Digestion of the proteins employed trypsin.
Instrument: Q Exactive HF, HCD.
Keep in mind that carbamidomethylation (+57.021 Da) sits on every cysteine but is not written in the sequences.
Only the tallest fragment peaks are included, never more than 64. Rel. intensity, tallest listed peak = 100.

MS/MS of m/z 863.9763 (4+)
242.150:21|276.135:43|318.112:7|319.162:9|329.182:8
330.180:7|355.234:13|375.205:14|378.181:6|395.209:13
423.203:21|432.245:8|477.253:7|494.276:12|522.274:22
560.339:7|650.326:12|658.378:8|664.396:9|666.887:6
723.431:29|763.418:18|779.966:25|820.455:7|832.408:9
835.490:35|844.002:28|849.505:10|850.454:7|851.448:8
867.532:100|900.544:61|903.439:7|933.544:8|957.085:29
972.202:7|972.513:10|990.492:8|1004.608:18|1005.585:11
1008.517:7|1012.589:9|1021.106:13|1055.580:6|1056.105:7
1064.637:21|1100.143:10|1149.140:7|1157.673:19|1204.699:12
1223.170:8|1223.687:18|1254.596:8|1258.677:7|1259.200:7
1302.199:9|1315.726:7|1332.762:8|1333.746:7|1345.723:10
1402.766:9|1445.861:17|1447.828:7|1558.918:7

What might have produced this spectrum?
#1 GFAFVQLSSAMDASQLLQILQSLHPPLKIDGK - 0.99

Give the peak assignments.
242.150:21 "int(QL)"|276.135:43 "b3"|318.112:7 "int(AMD)"|319.162:9 "y3"|329.182:8 "int(QLS)"
330.180:7 "none"|355.234:13 "int(QLL)"|375.205:14 "int(FVQ)"|378.181:6 "none"|395.209:13 "a4"
423.203:21 "b4"|432.245:8 "y4"|477.253:7 "none"|494.276:12 "y9-17^2+"|522.274:22 "b5"
560.339:7 "y5"|650.326:12 "b6"|658.378:8 "y12-17^2+"|664.396:9 "none"|666.887:6 "y12^2+"
723.431:29 "y13^2+"|763.418:18 "b7"|779.966:25 "y14^2+"|820.455:7 "none"|832.408:9 "none"
835.490:35 "y15-17^2+"|844.002:28 "y15^2+"|849.505:10 "y8-18"|850.454:7 "b8"|851.448:8 "none"
867.532:100 "y8"|900.544:61 "y16^2+"|903.439:7 "none"|933.544:8 "none"|957.085:29 "y17^2+"
972.202:7 "none"|972.513:10 "none"|990.492:8 "b10-18"|1004.608:18 "y9"|1005.585:11 "none"
1008.517:7 "b10"|1012.589:9 "y18-17^2+"|1021.106:13 "y18^2+"|1055.580:6 "none"|1056.105:7 "y19-17^2+"
1064.637:21 "y19^2+"|1100.143:10 "y20^2+"|1149.140:7 "y21-17^2+"|1157.673:19 "y21^2+"|1204.699:12 "y11"
1223.170:8 "y22^2+"|1223.687:18 "none"|1254.596:8 "b12"|1258.677:7 "y23^2+"|1259.200:7 "none"
1302.199:9 "y24^2+"|1315.726:7 "y12-17"|1332.762:8 "y12"|1333.746:7 "none"|1345.723:10 "y25^2+"
1402.766:9 "none"|1445.861:17 "y13"|1447.828:7 "none"|1558.918:7 "y14"